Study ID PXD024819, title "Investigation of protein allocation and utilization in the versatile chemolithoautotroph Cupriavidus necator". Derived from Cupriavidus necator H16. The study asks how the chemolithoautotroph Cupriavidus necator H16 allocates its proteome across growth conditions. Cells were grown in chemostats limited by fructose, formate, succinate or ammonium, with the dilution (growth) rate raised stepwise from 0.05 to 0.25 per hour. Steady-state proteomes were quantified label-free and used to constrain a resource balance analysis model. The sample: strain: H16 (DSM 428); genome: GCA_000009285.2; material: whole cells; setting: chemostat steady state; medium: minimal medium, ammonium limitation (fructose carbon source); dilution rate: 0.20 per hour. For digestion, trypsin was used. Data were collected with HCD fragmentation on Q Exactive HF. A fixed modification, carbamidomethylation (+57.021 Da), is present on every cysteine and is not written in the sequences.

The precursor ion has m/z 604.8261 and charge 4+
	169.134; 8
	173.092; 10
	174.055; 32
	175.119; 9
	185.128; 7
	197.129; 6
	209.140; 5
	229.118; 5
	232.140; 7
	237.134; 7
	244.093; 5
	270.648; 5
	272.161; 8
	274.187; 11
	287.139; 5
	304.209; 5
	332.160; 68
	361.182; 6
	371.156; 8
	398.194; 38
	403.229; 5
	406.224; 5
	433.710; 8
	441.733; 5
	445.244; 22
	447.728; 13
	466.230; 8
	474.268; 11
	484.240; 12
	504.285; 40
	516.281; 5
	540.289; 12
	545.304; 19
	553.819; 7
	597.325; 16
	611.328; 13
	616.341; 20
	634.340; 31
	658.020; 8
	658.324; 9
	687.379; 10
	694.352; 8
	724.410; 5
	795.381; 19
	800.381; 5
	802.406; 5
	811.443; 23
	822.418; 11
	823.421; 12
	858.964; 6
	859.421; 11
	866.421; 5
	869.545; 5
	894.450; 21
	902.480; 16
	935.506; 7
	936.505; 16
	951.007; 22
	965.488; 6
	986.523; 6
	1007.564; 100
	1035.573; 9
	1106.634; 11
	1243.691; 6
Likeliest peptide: LW(+31.99)LAPSCSLLHVPVSLAHEVR
Probability correct: 90%
Calculated monoisotopic mass: 2415.2733 Da | Precursor error: +0.8 ppm | Explained intensity: 59% | Backbone bonds with an ion: 15 of 20 | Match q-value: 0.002 | Source protein: 5-methyltetrahydropteroyltriglutamate--homocysteine methyltransferase (metE, Q0K0V6) | Position in protein: 315-335 | Taxon: Cupriavidus necator | Neutral mass: 2415.275 Da | Order not fixed by the main ion series: L1-W2, C7-L10, P13-V14
Peak assignments:
175.119: y1
274.187: y2
403.229: y3
540.289: y4
270.648: y4++
611.328: y5
724.410: y6
811.443: y7
406.224: y7++
1007.564: y9
504.285: y9++
1106.634: y10
553.819: y10++
1243.691: y11
858.964: y15++
902.480: y16++
951.007: y17++
634.340: y17+++
986.523: y18++
658.020: y18+++
332.160: b2
445.244: b3
516.281: b4
545.304: y10-NH3++
169.134: int(VP-CO)
185.128: int(LA)
197.129: int(VP)
209.140: int(HV-CO)
229.118: int(EV)
237.134: int(HV)
272.161: int(SLA)
658.324: int(PSCSLL)